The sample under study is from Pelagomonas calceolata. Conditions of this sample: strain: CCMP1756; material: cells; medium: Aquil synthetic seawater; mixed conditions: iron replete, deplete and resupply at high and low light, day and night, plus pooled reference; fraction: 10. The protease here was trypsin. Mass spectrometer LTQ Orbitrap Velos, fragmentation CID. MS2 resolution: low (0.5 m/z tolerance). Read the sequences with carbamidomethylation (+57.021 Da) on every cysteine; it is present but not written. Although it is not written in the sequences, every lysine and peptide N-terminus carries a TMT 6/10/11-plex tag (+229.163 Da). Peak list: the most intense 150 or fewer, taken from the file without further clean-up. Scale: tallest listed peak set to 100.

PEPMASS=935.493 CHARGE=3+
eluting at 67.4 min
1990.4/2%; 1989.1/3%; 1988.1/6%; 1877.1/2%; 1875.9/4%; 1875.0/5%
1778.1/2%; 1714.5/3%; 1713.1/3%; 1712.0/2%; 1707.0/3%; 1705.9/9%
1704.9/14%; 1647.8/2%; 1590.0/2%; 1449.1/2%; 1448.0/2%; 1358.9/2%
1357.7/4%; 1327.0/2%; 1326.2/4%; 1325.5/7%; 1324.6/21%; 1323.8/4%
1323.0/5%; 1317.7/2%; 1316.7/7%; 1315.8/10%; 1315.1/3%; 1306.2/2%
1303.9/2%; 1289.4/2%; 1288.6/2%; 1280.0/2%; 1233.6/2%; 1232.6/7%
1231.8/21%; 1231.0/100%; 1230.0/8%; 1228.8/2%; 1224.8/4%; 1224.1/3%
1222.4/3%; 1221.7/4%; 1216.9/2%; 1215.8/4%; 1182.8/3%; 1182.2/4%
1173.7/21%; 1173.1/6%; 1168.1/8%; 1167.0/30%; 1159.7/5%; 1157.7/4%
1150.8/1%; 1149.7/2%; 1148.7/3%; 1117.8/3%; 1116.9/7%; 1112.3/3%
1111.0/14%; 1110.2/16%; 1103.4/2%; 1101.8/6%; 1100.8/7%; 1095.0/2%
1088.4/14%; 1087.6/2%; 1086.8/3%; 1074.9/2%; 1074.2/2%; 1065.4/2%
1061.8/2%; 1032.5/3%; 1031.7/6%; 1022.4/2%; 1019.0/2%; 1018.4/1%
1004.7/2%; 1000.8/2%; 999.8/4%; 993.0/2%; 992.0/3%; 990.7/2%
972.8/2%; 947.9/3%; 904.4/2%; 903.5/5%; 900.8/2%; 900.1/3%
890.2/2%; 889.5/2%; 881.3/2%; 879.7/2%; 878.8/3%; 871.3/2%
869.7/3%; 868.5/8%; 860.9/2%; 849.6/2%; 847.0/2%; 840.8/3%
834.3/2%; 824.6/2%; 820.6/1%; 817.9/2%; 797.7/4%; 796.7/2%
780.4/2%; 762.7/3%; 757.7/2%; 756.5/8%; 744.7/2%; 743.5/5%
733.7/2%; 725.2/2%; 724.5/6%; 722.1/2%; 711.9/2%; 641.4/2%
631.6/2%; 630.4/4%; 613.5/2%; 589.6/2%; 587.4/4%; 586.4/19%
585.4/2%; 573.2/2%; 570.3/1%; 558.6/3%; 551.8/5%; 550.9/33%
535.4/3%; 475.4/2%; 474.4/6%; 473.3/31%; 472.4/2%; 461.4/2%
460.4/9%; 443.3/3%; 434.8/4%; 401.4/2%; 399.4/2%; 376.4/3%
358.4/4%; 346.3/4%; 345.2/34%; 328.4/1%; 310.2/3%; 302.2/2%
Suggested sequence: QDLPNAMSAAEMTDKLGLN[+0.9840]GLR
Estimated confidence: very strong
Modifications: deamidation on N19
Theoretical neutral mass: 2803.4614 Da
Intensity explained: 50%
Source protein: ADP-ribosylation factor (PCAL00307_LOCUS13837, A0A6S8VS66)
Protein positions: 128-149
Species: Pelagomonas calceolata
Residues the ladder does not order: P4-A6, S8-E11, M12-T13, G17-L18, G20-L21
Fragment ions: y3+ at 345.2 | y4+ at 460.4 | y4+ 13C at 461.4 | b2+ at 473.3 | b2+ 13C at 474.4 | y8++ at 550.9 | b3+ at 586.4 | b3+ 13C at 587.4 | y6+ at 630.4 | y6+ 13C at 631.6 | y11++ at 724.5 | y7+ at 743.5 | y7+ 13C at 744.7 | b6+ at 868.5 | b6+ 13C at 869.7 | y15++ at 903.5 | b15++ at 1031.7 | b16++ at 1088.4 | y8+ at 1100.8 | y8+ 13C at 1101.8 | y19++ at 1110.2 | y20++ at 1167.0 | y9+ at 1215.8 | y9+ 13C at 1216.9 | y21++ at 1224.1 | b19++ at 1231.0 | b21++ at 1315.8 | b11+ at 1357.7 | b11+ 13C at 1358.9 | b14+ at 1704.9 | b14+ 13C at 1705.9